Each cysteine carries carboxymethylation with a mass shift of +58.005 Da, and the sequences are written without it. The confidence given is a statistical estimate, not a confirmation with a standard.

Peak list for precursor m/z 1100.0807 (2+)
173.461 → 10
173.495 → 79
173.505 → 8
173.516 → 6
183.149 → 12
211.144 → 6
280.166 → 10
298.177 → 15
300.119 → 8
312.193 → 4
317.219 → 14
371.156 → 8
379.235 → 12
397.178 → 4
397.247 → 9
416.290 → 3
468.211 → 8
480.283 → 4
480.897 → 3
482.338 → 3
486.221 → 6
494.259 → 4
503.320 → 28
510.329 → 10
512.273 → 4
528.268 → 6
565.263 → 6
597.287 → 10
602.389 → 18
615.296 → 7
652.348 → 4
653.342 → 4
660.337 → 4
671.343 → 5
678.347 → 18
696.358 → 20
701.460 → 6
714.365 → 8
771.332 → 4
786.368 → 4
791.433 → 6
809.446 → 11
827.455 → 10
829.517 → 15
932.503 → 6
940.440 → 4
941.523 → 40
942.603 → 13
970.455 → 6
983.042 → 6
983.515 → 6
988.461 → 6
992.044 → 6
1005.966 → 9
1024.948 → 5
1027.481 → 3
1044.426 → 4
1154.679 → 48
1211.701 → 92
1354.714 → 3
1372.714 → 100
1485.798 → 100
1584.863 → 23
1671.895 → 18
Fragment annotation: 183.149: internal PL-CO; 211.144: internal PL; 280.166: internal PLS-H2O; 298.177: internal PLS; 300.119: b3-H2O; 312.193: internal TPL; 317.219: y3; 397.178: b4-H2O; 397.247: internal PLSV; 416.290: y4; 503.320: y5; 510.329: internal PLSVL; 528.268: b5; 597.287: b6-H2O; 602.389: y6; 615.296: b6; 671.343: internal PLSVLC; 678.347: y13-NH3(2+); 696.358: b7-H2O; 701.460: y7; 714.365: b7; 809.446: b8-H2O; 827.455: b8; 829.517: y8; 932.503: y18-H2O(2+); 941.523: y18(2+); 942.603: y9; 970.455: b9-H2O; 983.042: y19-H2O(2+); 988.461: b9; 992.044: y19(2+); 1027.481: b10-H2O; 1154.679: y11; 1211.701: y12; 1354.714: y13-H2O; 1372.714: y13; 1485.798: y14; 1584.863: y15; 1671.895: y16
Best candidate: DTTPLSVLCGPDIQVVSVGIK
Reliability: 0.99
PTMs: only the fixed ones
Chemical formula: C96H163N23O33S
Calculated monoisotopic mass: 2198.1504 Da
Intensity explained: 77%
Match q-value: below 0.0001
Neutral mass: 2198.147 Da

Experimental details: Sample origin: Sus scrofa. Sample conditions: material: vocal fold; treatment: native (not decellularized). Proteins were subjected to digestion with trypsin. The instrument in this experiment was Orbitrap Fusion.